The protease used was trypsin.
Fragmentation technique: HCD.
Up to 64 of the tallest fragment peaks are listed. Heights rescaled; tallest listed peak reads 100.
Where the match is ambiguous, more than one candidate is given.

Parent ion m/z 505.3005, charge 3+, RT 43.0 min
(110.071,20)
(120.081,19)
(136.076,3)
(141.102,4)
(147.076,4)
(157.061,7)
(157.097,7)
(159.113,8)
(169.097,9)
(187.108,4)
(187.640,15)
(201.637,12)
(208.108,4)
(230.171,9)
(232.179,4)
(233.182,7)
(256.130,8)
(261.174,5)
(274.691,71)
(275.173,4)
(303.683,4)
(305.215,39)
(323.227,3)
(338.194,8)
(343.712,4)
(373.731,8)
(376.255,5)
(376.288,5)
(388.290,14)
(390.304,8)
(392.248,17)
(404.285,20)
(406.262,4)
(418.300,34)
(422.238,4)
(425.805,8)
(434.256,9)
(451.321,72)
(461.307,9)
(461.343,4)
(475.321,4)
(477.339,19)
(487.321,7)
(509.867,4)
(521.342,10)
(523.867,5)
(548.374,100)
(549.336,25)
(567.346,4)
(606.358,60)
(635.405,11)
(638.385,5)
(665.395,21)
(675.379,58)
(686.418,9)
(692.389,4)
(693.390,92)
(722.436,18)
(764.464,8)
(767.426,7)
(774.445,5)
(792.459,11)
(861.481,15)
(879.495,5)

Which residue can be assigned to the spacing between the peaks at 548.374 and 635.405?
Gap of 87.031 observed, consistent with residue mass 87.032 for serine (S).

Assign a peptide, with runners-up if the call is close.
(tmtpro)-PFGSVSSPK(tmtpro)
Estimated confidence: high
Other possibilities: none

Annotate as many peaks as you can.
y(2) 548.374, b(4) 693.390, y(1) 451.321, y(2)^2 274.691, b(3) 606.358, b(4)-18 675.379, intact tag 305.215, b(2) 549.336, a(4) 665.395, F immonium 120.081, y(4) 722.436, b(6)-18 861.481, y(3) 635.405, b(5) 792.459, a(2) 521.342, internal-SV-18 169.097, a(5) 764.464, internal-SV-28 159.113, b(5)-18 774.445, b(6) 879.495, internal-SV 187.108